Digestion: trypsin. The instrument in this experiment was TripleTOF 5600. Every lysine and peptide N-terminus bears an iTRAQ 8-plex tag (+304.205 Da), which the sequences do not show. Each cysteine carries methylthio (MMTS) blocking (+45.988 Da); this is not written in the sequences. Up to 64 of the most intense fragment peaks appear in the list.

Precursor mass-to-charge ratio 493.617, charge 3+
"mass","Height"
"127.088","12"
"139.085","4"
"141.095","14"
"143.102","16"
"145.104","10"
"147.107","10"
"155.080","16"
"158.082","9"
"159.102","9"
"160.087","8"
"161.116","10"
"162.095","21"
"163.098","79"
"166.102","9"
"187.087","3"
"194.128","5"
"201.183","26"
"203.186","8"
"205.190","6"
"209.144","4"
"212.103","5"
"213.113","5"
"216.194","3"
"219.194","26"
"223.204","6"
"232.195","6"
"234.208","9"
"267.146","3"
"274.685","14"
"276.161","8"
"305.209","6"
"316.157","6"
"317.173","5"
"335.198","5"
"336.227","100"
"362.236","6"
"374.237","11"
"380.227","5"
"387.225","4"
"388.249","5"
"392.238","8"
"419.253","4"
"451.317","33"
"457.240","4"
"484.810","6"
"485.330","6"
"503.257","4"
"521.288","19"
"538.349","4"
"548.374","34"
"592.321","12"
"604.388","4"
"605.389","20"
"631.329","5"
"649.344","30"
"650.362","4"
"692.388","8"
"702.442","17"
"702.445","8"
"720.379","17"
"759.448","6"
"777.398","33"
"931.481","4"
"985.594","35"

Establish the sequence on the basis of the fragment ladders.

Precursor neutral mass is 1477.829 Da (m/z 493.617, charge state 3+).

y fragments, read from the C-terminus, starting with one water and one proton (19.018):
y1 451.317: +432.299 = K(+304.21)
y2 548.374: +97.057 = P
y3 605.389: +57.015 = G
y4 702.445: +97.056 = P
Gap from the last y ion to MH+: 776.39 = residues not identified by this step

We read the b series from the N-terminus, starting from a proton (1.007):
b1 392.238: +391.231 = S with the terminal +304.21
b2 521.288: +129.050 = E
b3 592.321: +71.033 = A
b4 649.344: +57.023 = G
b5 720.379: +71.035 = A
b6 777.398: +57.019 = G
b8 931.481: +154.083 = a gap that may be G + P (this step gives no order)
Last b ion to MH+ minus water: 529.34 = a gap that may be K(+304.21) + P (this step gives no order)

Record: peptide SEAGAGPGPK, matched; mass 1477.835 Da, calculated.

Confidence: secure
Peak assignments:
* 212.103 = internal GPG
* 274.685 = y(2)++
* 305.209 = intact tag
* 392.238 = b(1)+
* 451.317 = y(1)+
* 521.288 = b(2)+
* 548.374 = y(2)+
* 592.321 = b(3)+
* 605.389 = y(3)+
* 631.329 = b(4)-H2O+
* 649.344 = b(4)+
* 692.388 = a(5)+
* 702.445 = y(4)+
* 720.379 = b(5)+
* 777.398 = b(6)+
* 931.481 = b(8)+